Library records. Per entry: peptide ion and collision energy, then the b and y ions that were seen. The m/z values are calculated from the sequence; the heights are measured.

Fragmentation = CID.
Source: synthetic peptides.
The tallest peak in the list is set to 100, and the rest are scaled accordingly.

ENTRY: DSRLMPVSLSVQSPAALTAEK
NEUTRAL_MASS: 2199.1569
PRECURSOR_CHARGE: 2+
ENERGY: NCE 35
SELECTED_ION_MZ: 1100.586
347.193/1 (y3)
359.167/3 (b3)
448.240/9 (y4)
472.251/5 (b4)
508.275/1 (y10(2+))
561.324/4 (y5)
593.318/2 (b11(2+))
601.325/2 (y12(2+))
603.292/10 (b5)
632.361/4 (y6)
657.348/2 (b12(2+))
700.345/3 (b6)
701.383/4 (y14(2+))
703.398/3 (y7)
749.390/2 (b14(2+))
784.909/4 (b15(2+))
799.413/10 (b7)
799.443/10 (y16(2+))
800.451/21 (y8)
820.427/7 (b16(2+))
864.964/5 (y17(2+))
876.969/2 (b17(2+))
886.445/11 (b8)
887.483/17 (y9)
921.506/5 (y18(2+))
927.493/6 (b18(2+))
963.012/6 (b19(2+))
999.529/32 (b9)
999.556/32 (y19(2+))
1015.542/24 (y10)
1027.533/17 (b20(2+))
1043.072/100 (y20(2+))
1086.561/10 (b10)
1114.610/4 (y11)
1185.630/12 (b11)
1201.642/8 (y12)
1313.688/18 (b12)
1314.726/12 (y13)
1400.720/19 (b13)
1401.758/17 (y14)
1497.773/4 (b14)
1500.827/6 (y15)
1568.810/5 (b15)
1597.880/10 (y16)
1639.847/7 (b16)
1728.920/4 (y17)
1752.931/14 (b17)
1842.004/1 (y18)
1853.979/3 (b18)
1925.016/3 (b19)

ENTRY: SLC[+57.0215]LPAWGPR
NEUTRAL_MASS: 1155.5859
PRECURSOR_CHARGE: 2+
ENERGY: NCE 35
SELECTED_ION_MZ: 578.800
175.119/1 (y1)
201.123/4 (b2)
272.172/2 (y2)
329.193/12 (y3)
342.185/1 (y6(2+))
361.154/20 (b3)
398.727/1 (y7(2+))
474.238/24 (b4)
478.742/68 (y8(2+))
515.273/5 (y4)
535.284/2 (y9(2+))
571.291/1 (b5)
586.310/2 (y5)
642.328/3 (b6)
683.362/100 (y6)
796.446/29 (y7)
828.407/10 (b7)
885.429/2 (b8)
956.477/20 (y8)
982.482/1 (b9)
1069.561/1 (y9)

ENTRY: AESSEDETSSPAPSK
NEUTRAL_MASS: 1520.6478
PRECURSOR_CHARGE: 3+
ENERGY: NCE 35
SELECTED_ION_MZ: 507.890
147.113/1 (y1)
201.087/17 (b2)
234.145/1 (y2)
250.147/6 (y5(2+))
288.119/2 (b3)
293.663/2 (y6(2+))
331.198/6 (y3)
337.179/2 (y7(2+))
375.151/3 (b4)
387.703/7 (y8(2+))
402.235/4 (y4)
452.225/3 (y9(2+))
499.287/49 (y5)
574.259/3 (y11(2+))
586.320/18 (y6)
617.775/6 (y12(2+))
619.221/5 (b6)
661.291/100 (y13(2+))
673.352/18 (y7)
725.813/4 (y14(2+))
748.263/8 (b7)
774.399/6 (y8)
849.311/4 (b8)
903.442/1 (y9)
936.343/3 (b9)
1018.469/1 (y10)
1023.375/1 (b10)
1191.465/1 (b12)

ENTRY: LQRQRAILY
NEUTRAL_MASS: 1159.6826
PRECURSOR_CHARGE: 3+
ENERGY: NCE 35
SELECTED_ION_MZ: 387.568
182.081/46 (y1)
199.629/1 (b3(2+))
242.150/1 (b2)
263.658/1 (b4(2+))
295.165/6 (y2)
318.197/6 (y5(2+))
341.709/1 (b5(2+))
377.228/1 (b6(2+))
398.251/1 (b3)
408.249/1 (y3)
433.770/32 (b7(2+))
460.277/2 (y7(2+))
479.286/1 (y4)
490.312/100 (b8(2+))
524.307/2 (y8(2+))
526.310/1 (b4)
635.388/1 (y5)
753.448/1 (b6)
763.446/1 (y6)
866.532/1 (b7)

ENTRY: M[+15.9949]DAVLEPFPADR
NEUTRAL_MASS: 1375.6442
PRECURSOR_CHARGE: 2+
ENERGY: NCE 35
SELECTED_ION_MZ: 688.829
263.070/12 (b2)
290.146/1 (y2)
334.107/27 (b3)
361.183/1 (y3)
416.203/1 (y7(2+))
433.175/28 (b4)
458.236/20 (y4)
472.745/1 (y8(2+))
522.280/1 (y9(2+))
546.259/21 (b5)
605.304/2 (y5)
615.312/1 (y11(2+))
675.302/41 (b6)
702.357/100 (y6)
772.355/1 (b7)
831.400/52 (y7)
919.423/13 (b8)
944.484/78 (y8)
1016.476/1 (b9)
1043.552/18 (y9)
1087.513/1 (b10)
1114.589/4 (y10)
1202.540/1 (b11)
1229.616/1 (y11)

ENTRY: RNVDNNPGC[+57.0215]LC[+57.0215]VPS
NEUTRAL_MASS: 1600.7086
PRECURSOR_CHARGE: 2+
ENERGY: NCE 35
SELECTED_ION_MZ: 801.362
271.151/1 (b2)
302.171/2 (y3)
370.220/1 (b3)
434.207/1 (b8(2+))
462.202/1 (y4)
485.247/2 (b4)
514.222/1 (b9(2+))
570.764/3 (b10(2+))
575.286/2 (y5)
599.290/3 (b5)
650.780/11 (b11(2+))
700.314/100 (b12(2+))
713.333/25 (b6)
735.316/2 (y6)
748.840/9 (b13(2+))
792.338/8 (y7)
810.385/1 (b7)
867.407/2 (b8)
889.391/22 (y8)
1003.434/3 (y9)
1027.437/8 (b9)
1117.476/1 (y10)
1140.521/7 (b10)
1232.503/1 (y11)
1300.552/8 (b11)
1331.572/1 (y12)
1399.620/61 (b12)
1445.615/1 (y13)

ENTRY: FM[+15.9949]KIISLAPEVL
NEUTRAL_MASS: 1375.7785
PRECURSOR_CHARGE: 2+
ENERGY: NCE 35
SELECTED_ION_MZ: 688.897
231.170/3 (y2)
295.111/3 (b2)
360.213/1 (y3)
423.206/3 (b3)
457.266/77 (y4)
460.767/1 (b8(2+))
509.294/1 (b9(2+))
528.303/58 (y5)
536.290/8 (b4)
541.845/1 (y10(2+))
573.815/21 (b10(2+))
615.362/1 (y11(2+))
623.349/53 (b11(2+))
641.387/4 (y6)
649.374/44 (b5)
728.419/24 (y7)
736.406/7 (b6)
841.503/6 (y8)
849.490/63 (b7)
920.527/100 (b8)
954.587/3 (y9)
1017.580/1 (b9)
1082.682/8 (y10)
1146.623/7 (b10)
1245.691/1 (b11)

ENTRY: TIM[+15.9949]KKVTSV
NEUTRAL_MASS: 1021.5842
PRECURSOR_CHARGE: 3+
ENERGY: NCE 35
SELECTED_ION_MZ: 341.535
118.086/8 (y1)
205.118/2 (y2)
215.139/14 (b2)
245.638/1 (b4(2+))
267.168/1 (y5(2+))
306.166/2 (y3)
309.686/1 (b5(2+))
359.220/2 (b6(2+))
362.174/1 (b3)
404.733/25 (y7(2+))
405.234/25 (y4)
409.744/3 (b7(2+))
453.260/100 (b8(2+))
461.276/10 (y8(2+))
490.269/1 (b4)
533.329/1 (y5)
618.364/1 (b5)
661.424/1 (y6)
717.433/1 (b6)

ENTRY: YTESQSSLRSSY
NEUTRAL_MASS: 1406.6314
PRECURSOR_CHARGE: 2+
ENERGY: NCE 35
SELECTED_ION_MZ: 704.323
265.118/16 (b2)
269.113/11 (y2)
356.145/13 (y3)
394.161/8 (b3)
400.201/1 (y7(2+))
464.230/3 (y8(2+))
481.193/12 (b4)
507.746/1 (y9(2+))
512.246/86 (y4)
526.754/17 (b9(2+))
570.270/14 (b10(2+))
572.267/12 (y10(2+))
609.251/22 (b5)
613.786/54 (b11(2+))
622.791/9 (y11(2+))
625.330/31 (y5)
696.284/26 (b6)
712.362/48 (y6)
783.316/4 (b7)
799.394/100 (y7)
896.400/11 (b8)
927.453/30 (y8)
1014.485/59 (y9)
1052.501/63 (b9)
1139.533/24 (b10)
1143.528/43 (y10)
1226.565/11 (b11)
1244.575/5 (y11)

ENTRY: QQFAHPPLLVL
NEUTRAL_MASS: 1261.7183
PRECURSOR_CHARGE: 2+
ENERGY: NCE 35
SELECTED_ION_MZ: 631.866
231.170/17 (y2)
257.124/2 (b2)
344.254/8 (y3)
394.755/1 (y7(2+))
404.193/1 (b3)
475.230/3 (b4)
503.808/5 (y9(2+))
554.391/100 (y5)
566.319/50 (b10(2+))
612.289/5 (b5)
651.444/12 (y6)
709.342/1 (b6)
859.540/3 (y8)
919.478/7 (b8)
1006.608/7 (y9)
1032.562/9 (b9)
1131.631/2 (b10)

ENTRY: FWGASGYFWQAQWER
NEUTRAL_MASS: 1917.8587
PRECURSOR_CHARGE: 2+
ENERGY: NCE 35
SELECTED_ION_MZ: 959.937
304.162/5 (y2)
334.155/9 (b2)
391.176/10 (b3)
462.214/7 (b4)
490.241/36 (y3)
502.241/1 (y7(2+))
549.246/6 (b5)
575.775/1 (y8(2+))
606.267/7 (b6)
618.299/27 (y4)
657.307/2 (y9(2+))
685.817/1 (y10(2+))
689.337/57 (y5)
729.333/3 (y11(2+))
764.852/4 (y12(2+))
769.330/25 (b7)
793.363/24 (y13(2+))
817.395/65 (y6)
886.402/23 (y14(2+))
916.399/25 (b8)
1003.474/88 (y7)
1102.478/22 (b9)
1150.543/100 (y8)
1230.537/26 (b10)
1301.574/18 (b11)
1313.606/27 (y9)
1370.628/46 (y10)
1429.632/25 (b12)
1457.660/49 (y11)
1528.697/10 (y12)
1585.718/34 (y13)
1615.712/10 (b13)
1744.754/10 (b14)
1771.798/1 (y14)

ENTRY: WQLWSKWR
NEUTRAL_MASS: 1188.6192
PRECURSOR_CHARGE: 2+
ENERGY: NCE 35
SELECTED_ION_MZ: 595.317
175.119/2 (y1)
315.145/32 (b2)
361.198/15 (y2)
381.706/1 (y5(2+))
415.221/1 (b6(2+))
428.229/16 (b3)
438.248/7 (y6(2+))
489.293/6 (y3)
502.277/12 (y7(2+))
508.261/4 (b7(2+))
576.325/30 (y4)
614.309/3 (b4)
701.341/3 (b5)
762.405/51 (y5)
829.436/3 (b6)
875.489/100 (y6)
1003.547/4 (y7)
1015.515/5 (b7)

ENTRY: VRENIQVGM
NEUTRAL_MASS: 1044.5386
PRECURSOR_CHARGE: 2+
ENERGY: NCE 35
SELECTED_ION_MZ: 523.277
150.058/6 (y1)
207.080/45 (y2)
256.177/4 (b2)
306.148/42 (y3)
370.706/10 (b6(2+))
385.219/1 (b3)
420.240/31 (b7(2+))
434.207/27 (y4)
448.751/41 (b8(2+))
473.742/2 (y8(2+))
499.262/5 (b4)
547.291/3 (y5)
612.346/40 (b5)
661.334/1 (y6)
740.405/94 (b6)
790.376/4 (y7)
839.473/100 (b7)
896.495/26 (b8)
946.477/1 (y8)

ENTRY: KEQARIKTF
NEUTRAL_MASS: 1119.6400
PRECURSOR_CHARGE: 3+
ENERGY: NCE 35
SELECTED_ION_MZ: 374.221
166.086/19 (y1)
198.118/1 (y3(2+))
258.145/1 (b2)
267.134/9 (y2)
307.174/2 (b5(2+))
386.203/1 (b3)
395.229/1 (y3)
427.764/36 (b7(2+))
432.259/19 (y7(2+))
457.241/1 (b4)
496.780/100 (y8(2+))
508.313/2 (y4)
613.342/1 (b5)
664.414/1 (y5)
726.426/5 (b6)
735.451/1 (y6)
854.521/1 (b7)